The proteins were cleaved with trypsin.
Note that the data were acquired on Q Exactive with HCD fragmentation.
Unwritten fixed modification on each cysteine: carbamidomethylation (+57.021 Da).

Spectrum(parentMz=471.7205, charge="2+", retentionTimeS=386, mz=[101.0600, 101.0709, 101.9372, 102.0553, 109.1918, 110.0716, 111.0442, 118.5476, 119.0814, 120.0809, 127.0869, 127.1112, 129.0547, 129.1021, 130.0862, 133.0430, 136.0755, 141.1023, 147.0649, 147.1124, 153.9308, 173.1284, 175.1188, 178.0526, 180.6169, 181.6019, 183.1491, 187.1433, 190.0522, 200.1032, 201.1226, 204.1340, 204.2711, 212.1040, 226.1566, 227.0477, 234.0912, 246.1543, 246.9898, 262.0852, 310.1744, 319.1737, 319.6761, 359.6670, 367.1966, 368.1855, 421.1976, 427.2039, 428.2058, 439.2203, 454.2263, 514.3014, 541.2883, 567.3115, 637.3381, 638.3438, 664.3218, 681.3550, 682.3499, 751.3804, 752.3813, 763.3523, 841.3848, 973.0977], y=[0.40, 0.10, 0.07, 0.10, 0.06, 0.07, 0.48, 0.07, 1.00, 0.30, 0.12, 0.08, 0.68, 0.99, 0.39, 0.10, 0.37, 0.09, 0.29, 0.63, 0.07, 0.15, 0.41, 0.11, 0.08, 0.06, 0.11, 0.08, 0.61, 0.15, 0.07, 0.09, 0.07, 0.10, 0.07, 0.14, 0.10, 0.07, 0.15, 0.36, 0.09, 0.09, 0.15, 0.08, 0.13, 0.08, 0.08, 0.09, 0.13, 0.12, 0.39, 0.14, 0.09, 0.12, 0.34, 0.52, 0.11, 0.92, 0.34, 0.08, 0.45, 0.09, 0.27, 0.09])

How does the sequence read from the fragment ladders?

The precursor appears at m/z 471.7205 with charge 2+; its neutral mass is 941.426 Da.

The y-ion series, read from the C-terminus, with a start of 19.018 (water plus a proton):
y1 147.1124: +128.0946 = K
y2 310.1744: +163.0620 = Y
y3 367.1966: +57.0222 = G
y4 454.2263: +87.0297 = S
y5 567.3115: +113.0852 = L/I
y6 681.3550: +114.0435 = N
y7 841.3848: +160.0298 = C(+57.02)
Going from the last y ion to the whole peptide (MH+): 101.05 = T

Record: peptide TCNLSGYK, matched; mass 941.428 Da, calculated. The mass differences alone cannot distinguish L from I.

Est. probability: 99%
Explained peaks: 147.1124 (y1) | 310.1744 (y2) | 367.1966 (y3) | 454.2263 (y4) | 567.3115 (y5) | 681.3550 (y6) | 841.3848 (y7) | 421.1976 (y7²⁺) | 262.0852 (b2) | 129.1021 (y1-H2O) | 130.0862 (y1-NH3) | 664.3218 (y6-NH3) | 234.0912 (a2) | 133.0430 (immonium C(cam)) | 136.0755 (immonium Y)